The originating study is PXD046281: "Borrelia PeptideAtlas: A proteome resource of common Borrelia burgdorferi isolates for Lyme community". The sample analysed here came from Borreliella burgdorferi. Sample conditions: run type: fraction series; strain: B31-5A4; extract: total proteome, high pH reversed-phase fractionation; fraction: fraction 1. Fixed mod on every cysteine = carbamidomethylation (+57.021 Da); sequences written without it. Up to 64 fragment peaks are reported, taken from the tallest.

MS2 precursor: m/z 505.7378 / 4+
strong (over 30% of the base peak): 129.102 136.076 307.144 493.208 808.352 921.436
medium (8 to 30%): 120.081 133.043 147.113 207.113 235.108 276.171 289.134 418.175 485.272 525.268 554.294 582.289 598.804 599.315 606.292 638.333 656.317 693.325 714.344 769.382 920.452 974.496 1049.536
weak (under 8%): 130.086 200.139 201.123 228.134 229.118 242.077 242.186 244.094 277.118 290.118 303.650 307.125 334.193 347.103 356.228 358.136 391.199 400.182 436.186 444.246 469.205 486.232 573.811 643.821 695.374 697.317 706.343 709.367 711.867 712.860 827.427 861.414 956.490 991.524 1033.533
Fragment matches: -
Best match: not identified